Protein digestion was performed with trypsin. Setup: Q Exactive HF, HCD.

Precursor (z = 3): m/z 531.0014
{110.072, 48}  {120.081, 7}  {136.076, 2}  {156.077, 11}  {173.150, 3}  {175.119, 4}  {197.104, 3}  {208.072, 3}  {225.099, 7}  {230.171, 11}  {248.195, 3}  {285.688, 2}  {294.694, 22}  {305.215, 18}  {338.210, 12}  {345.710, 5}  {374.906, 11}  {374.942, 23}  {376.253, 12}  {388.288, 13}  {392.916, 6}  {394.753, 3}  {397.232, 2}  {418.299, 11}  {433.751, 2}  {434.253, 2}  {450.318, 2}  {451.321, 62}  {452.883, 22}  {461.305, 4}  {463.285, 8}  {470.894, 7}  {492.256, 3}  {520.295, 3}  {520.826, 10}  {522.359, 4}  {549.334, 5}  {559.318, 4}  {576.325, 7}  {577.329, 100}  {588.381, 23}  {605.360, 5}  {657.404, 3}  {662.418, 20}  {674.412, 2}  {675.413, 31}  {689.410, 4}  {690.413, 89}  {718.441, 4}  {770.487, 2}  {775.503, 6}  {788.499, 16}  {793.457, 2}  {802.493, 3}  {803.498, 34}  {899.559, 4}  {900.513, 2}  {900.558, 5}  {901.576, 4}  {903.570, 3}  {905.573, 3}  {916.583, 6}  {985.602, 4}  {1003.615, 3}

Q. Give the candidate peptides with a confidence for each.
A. [TMTpro]-ASNLLLSHK[TMTpro]
Probability: 99%

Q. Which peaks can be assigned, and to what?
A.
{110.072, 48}[imm H]  {120.081, 7}[n/a]  {136.076, 2}[n/a]  {156.077, 11}[n/a]  {173.150, 3}[n/a]  {175.119, 4}[n/a]  {197.104, 3}[SH-CO internal]  {208.072, 3}[n/a]  {225.099, 7}[SH internal]  {230.171, 11}[n/a]  {248.195, 3}[n/a]  {285.688, 2}[n/a]  {294.694, 22}[y2(2+)]  {305.215, 18}[whole tag]  {338.210, 12}[y3(2+)]  {345.710, 5}[n/a]  {374.906, 11}[n/a]  {374.942, 23}[n/a]  {376.253, 12}[b1]  {388.288, 13}[n/a]  {392.916, 6}[n/a]  {394.753, 3}[y4(2+)]  {397.232, 2}[n/a]  {418.299, 11}[n/a]  {433.751, 2}[n/a]  {434.253, 2}[n/a]  {450.318, 2}[n/a]  {451.321, 62}[y1]  {452.883, 22}[n/a]  {461.305, 4}[n/a]  {463.285, 8}[b2]  {470.894, 7}[n/a]  {492.256, 3}[n/a]  {520.295, 3}[n/a]  {520.826, 10}[n/a]  {522.359, 4}[n/a]  {549.334, 5}[a3]  {559.318, 4}[b3-H2O]  {576.325, 7}[n/a]  {577.329, 100}[b3]  {588.381, 23}[y2]  {605.360, 5}[n/a]  {657.404, 3}[y3-H2O]  {662.418, 20}[a4]  {674.412, 2}[n/a]  {675.413, 31}[y3]  {689.410, 4}[n/a]  {690.413, 89}[b4]  {718.441, 4}[n/a]  {770.487, 2}[y4-H2O]  {775.503, 6}[a5]  {788.499, 16}[y4]  {793.457, 2}[n/a]  {802.493, 3}[n/a]  {803.498, 34}[b5]  {899.559, 4}[b6-NH3]  {900.513, 2}[n/a]  {900.558, 5}[n/a]  {901.576, 4}[y5]  {903.570, 3}[n/a]  {905.573, 3}[n/a]  {916.583, 6}[b6]  {985.602, 4}[b7-H2O]  {1003.615, 3}[b7]

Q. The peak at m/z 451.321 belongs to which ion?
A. Peak m/z 451.321 -> y1: the last residue (K), charge 1+.

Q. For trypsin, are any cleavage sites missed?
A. It has none.